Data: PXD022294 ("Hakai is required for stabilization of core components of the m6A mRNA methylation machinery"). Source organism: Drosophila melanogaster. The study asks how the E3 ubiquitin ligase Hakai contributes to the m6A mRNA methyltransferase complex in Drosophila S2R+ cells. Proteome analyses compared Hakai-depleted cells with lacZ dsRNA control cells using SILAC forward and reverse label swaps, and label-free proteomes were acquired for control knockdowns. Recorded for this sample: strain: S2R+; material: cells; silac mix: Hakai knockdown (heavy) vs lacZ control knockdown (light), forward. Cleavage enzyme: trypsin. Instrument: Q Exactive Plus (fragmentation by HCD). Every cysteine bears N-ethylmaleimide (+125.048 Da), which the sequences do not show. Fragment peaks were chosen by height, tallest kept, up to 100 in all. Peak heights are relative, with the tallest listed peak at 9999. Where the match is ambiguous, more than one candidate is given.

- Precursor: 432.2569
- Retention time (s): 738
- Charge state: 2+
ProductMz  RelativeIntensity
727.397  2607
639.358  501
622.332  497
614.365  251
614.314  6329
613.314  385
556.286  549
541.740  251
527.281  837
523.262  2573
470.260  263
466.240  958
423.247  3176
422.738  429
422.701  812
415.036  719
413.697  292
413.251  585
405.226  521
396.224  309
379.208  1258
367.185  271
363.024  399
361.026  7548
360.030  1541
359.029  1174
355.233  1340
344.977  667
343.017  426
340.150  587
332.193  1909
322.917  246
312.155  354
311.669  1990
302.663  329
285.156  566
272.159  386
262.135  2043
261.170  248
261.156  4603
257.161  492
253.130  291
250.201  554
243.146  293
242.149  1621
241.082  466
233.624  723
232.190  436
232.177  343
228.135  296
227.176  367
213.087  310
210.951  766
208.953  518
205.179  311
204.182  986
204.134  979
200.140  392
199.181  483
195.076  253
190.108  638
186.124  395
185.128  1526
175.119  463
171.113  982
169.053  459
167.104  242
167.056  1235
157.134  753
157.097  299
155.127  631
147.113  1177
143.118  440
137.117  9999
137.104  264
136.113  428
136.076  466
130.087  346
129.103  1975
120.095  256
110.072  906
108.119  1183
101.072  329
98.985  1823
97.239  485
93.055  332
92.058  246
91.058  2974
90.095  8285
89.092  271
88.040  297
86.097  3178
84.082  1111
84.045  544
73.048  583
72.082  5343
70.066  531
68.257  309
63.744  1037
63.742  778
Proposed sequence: K[Label:13C(6)15N(2)]LSGDVAR[Label:13C(6)15N(4)]
Est. probability: 0.99
Close rivals: none found
Formula: C23[13C]12H64N6[15N]6O12
Calculated mass: 862.4991 Da
Error: +0.1 ppm
Share of listed intensity explained: 20%
Backbone bonds with an ion: 6 of 7
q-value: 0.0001
Protein match: Mechanosensitive cation channel Tmem63 (Tmem63, Q6NP91)
Location: 327-334
Taxon: Drosophila melanogaster
Annotated peaks: 72.082 (immonium V), 86.097 (immonium L/I), 88.040 (immonium D), 185.128 (y1), 232.190 (b2-H2O), 250.201 (b2), 355.233 (y3), 470.260 (y4), 527.281 (y5), 614.314 (y6), 727.397 (y7)